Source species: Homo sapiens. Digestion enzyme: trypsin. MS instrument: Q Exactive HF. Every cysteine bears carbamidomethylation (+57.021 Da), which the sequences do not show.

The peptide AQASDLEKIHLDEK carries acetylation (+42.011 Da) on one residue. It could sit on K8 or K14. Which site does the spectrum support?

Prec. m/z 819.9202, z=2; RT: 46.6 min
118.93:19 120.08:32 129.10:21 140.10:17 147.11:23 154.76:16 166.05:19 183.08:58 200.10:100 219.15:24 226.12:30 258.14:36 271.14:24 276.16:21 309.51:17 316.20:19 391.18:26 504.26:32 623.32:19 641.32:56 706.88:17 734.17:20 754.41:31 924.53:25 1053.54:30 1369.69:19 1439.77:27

Evidence: y4 at 504.26, y5 at 641.32 and y6 at 754.41. Fits K8. Does not fit K14. site: K8 | peptide: AQASDLEK[Acetyl]IHLDEK.

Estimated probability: 99%
Explained peaks: 200.10 b2, 183.08 b2-NH3, 641.32 y5, 258.14 y2-H2O, 504.26 y4, 754.41 y6, 1053.54 y8, 391.18 y3, 924.53 y7, 271.14 b3, 147.11 y1, 276.16 y2, 129.10 y1-H2O, 623.32 y5-H2O